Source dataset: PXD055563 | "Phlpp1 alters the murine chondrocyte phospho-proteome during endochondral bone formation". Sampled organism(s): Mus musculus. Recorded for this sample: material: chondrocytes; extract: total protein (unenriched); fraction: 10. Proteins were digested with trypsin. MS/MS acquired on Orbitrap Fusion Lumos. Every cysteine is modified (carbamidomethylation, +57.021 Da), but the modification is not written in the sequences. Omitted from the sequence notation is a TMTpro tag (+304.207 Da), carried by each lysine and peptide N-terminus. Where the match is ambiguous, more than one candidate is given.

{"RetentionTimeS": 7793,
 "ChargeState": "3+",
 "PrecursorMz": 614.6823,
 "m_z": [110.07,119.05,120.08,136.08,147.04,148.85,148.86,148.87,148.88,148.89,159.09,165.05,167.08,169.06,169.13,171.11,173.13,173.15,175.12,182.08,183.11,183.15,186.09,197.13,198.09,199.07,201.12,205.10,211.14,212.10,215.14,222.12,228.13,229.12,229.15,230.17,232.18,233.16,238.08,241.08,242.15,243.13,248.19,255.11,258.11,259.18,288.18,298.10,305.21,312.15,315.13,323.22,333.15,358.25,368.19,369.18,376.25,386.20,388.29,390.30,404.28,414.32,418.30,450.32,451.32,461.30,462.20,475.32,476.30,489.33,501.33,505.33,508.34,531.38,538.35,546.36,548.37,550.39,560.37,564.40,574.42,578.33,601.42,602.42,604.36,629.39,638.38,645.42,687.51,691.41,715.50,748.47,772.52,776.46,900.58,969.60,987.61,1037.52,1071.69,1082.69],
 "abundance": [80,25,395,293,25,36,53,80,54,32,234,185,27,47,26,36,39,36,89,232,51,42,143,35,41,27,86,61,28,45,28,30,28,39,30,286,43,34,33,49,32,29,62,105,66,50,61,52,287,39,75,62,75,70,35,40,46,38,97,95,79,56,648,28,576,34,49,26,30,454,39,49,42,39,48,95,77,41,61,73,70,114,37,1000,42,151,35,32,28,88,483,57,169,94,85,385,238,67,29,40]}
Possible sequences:
1. LALIGQSLFGQEVY: secure, 99%
Modified residues: only the fixed ones | Chemical formula: C80[13C]7H137N17[15N]2O24 | Monoisotopic mass: 1841.0259 Da | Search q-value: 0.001 | Protein match: Mitochondrial 10-formyltetrahydrofolate dehydrogenase (Aldh1l2, Q8K009) | Protein's organism: Mus musculus | Neutral mass: 1841.025 Da | Order not fixed by the main ion series: L8-V13
Identified fragments: 120.08 -> immonium F, 136.08 -> immonium Y, 171.11 -> internal IG, 173.13 -> internal SL-28, 182.08 -> y1, 183.11 -> internal SL-18, 186.09 -> internal GQ, 201.12 -> internal SL, 205.10 -> internal FG, 229.12 -> internal EV, 258.11 -> internal QE, 305.21 -> intact tag, 315.13 -> internal GQE, 333.15 -> internal FGQ, 386.20 -> internal IGQS, 390.30 -> a1, 418.30 -> b1, 462.20 -> internal FGQE, 489.33 -> b2, 574.42 -> a3, 602.42 -> b3, 687.51 -> a4, 715.50 -> b4, 772.52 -> b5, 900.58 -> b6, 969.60 -> b7-18, 987.61 -> b7, 1082.69 -> b8-18